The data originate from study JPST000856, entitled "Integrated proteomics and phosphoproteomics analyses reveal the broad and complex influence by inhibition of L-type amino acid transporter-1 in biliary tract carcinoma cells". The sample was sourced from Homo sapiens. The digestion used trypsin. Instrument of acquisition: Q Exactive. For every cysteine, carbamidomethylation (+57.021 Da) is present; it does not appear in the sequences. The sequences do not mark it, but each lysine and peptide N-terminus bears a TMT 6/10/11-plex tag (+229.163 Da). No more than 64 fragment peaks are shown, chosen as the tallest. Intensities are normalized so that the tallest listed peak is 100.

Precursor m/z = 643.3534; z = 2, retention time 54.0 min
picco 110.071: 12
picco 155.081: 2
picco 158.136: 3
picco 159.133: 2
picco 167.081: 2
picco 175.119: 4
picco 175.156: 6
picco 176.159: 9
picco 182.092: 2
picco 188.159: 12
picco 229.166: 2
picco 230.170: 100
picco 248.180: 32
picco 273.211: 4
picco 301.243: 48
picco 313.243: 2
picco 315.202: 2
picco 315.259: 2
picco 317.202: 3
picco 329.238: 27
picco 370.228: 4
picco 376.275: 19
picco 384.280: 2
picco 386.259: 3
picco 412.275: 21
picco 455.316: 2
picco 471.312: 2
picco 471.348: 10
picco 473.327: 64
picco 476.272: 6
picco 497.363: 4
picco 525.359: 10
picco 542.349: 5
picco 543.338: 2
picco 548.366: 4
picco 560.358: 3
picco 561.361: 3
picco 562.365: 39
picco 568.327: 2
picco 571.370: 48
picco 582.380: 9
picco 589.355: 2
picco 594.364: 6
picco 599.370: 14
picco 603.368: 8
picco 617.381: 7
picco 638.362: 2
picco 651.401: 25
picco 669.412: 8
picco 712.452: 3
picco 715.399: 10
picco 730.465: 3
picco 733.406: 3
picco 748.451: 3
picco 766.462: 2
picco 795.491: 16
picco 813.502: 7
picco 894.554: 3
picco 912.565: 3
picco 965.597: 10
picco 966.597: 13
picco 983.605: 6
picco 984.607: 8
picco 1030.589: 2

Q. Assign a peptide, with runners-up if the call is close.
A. VM(ox)IGS(ph)PK 99%

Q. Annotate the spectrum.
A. 230.170 (cleaved tag), 301.243 (a1), 329.238 (b1), 376.275 (y1), 412.275 (b2-CH4SO), 455.316 (y2-H2O), 473.327 (y2), 476.272 (b2), 525.359 (b3-CH4SO), 542.349 (y3-H3PO4), 561.361 (a3), 582.380 (b4-CH4SO), 589.355 (b3), 594.364 (parent-H3PO4++), 599.370 (y4-H3PO4), 712.452 (y5-H3PO4), 715.399 (b5-H3PO4)

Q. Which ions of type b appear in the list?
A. b1, b2 and b3.

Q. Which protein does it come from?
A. Tensin-3 (TNS3, Q68CZ2), residues 1437 to 1443.

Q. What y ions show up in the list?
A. y1 and y2.

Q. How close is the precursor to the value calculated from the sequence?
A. The mass error is +0.3 ppm, as the calculated m/z is 643.3532.